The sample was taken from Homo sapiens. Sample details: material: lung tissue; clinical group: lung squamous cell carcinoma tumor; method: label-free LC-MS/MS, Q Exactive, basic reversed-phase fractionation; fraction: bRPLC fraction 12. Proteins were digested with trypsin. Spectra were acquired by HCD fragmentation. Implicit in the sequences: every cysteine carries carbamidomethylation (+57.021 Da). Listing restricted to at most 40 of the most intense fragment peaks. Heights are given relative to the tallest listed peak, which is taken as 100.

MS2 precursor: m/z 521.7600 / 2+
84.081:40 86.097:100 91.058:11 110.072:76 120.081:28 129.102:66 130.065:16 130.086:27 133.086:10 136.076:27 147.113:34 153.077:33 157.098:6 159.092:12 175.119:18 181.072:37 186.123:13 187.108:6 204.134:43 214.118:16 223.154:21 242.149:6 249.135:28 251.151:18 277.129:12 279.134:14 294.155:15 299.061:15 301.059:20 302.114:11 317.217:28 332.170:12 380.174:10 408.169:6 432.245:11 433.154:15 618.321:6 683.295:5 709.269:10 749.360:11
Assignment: (carb)-HLMWDLGK
Match confidence: 99%
Modified residues: carbamylation on the N-terminus
Precursor error: -1.1 ppm
Intensity explained: 65%
Backbone bonds with an ion: 7 of 7
From protein: Succinate dehydrogenase cytochrome b560 subunit, mitochondrial (SDHC, Q99643)
What each peak is: imm. K-NH3 at 84.08; imm. L/I at 86.10; imm. H at 110.07; y1-H2O at 129.10; y1-NH3 at 130.09; y1 at 147.11; a1 at 153.08; imm. W at 159.09; b1 at 181.07; y2-H2O at 186.12; y2-NH3 at 187.11; y2 at 204.13; b2 at 294.16; int WD at 302.11; y3 at 317.22; y4 at 432.25; int MWD at 433.15; y5 at 618.32; y6 at 749.36